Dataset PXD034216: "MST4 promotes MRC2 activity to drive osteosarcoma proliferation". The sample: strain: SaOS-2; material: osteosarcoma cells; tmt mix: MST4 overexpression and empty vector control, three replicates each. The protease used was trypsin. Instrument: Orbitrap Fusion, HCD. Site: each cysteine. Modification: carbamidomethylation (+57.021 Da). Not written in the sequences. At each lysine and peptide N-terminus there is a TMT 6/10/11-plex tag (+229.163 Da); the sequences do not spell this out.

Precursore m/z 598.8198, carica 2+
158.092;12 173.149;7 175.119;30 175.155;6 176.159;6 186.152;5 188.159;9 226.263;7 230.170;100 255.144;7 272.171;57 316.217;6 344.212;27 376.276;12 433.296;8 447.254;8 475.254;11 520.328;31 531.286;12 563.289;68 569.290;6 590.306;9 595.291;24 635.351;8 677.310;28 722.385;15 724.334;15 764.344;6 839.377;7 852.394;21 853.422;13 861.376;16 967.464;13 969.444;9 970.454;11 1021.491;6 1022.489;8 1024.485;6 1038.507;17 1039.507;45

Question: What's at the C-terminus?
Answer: K = lysine.

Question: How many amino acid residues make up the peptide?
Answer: The peptide has 7 residues.

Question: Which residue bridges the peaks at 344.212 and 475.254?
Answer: The gap equals 131.042 and corresponds to methionine (M), which has a residue mass of 131.040.

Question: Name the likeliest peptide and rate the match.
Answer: NMSDSGK
Reliability: very strong

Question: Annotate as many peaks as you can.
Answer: 230.17 -> tag ion, 316.22 -> a1, 344.21 -> b1, 376.28 -> y1, 433.30 -> y2, 447.25 -> a2, 475.25 -> b2, 520.33 -> y3, 590.31 -> precursor-NH3²⁺, 635.35 -> y4, 677.31 -> b4, 722.39 -> y5, 764.34 -> b5, 853.42 -> y6

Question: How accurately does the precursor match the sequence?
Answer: -1.9 ppm, based on a calculated m/z of 598.8209.

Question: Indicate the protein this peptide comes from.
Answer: Dedicator of cytokinesis protein 4 (DOCK4, Q8N1I0), residues 1778 to 1784.